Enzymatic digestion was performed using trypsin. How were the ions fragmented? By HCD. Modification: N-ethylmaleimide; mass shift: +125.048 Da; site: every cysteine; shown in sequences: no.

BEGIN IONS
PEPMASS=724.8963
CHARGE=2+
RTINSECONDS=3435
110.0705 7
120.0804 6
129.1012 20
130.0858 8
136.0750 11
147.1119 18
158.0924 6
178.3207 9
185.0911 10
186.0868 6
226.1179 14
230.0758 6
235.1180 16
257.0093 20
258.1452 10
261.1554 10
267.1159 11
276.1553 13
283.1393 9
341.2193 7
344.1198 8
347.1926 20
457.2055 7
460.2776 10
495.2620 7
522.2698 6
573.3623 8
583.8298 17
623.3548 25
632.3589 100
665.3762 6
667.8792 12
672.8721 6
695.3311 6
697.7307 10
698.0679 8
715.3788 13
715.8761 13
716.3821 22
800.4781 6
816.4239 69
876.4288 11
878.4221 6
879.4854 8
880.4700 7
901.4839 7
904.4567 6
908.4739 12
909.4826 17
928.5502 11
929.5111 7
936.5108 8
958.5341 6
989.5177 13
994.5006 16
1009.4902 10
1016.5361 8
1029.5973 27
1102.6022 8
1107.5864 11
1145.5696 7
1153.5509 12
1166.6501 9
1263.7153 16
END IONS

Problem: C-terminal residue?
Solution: Residue: lysine (K).

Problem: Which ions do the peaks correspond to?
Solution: y(11)++ at 632.3589 | y(9) at 1029.5973 | y(11)-H2O++ at 623.3548 | precursor-NH3++ at 716.3821 | y(1)-H2O at 129.1012 | y(3) at 347.1926 | y(1) at 147.1119 | y(10)++ at 583.8298 | y(11) at 1263.7153 | int PH at 235.1180 | y(2) at 276.1553 | b(9) at 989.5177 | y(12)++ at 667.8792 | y(8) at 928.5502 | b(8) at 876.4288 | y(4) at 460.2776 | y(2)-H2O at 258.1452 | y(10) at 1166.6501 | b(3) at 283.1393 | y(1)-NH3 at 130.0858 | b(10) at 1102.6022 | y(5) at 573.3623 | b(9)++ at 495.2620 | imm. H at 110.0705 | int QVL at 341.2193 | y(7) at 800.4781 | a(2) at 158.0924 | b(2) at 186.0868

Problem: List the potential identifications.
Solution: {"NAPHTQQVLLAEK": "confident"}

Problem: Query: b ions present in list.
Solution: b2, b3, b8, b9 and b10.

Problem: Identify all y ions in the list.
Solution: y1, y2, y3, y4, y5, y7, y8, y9, y10, y11 and y12.

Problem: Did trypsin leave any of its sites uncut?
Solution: None.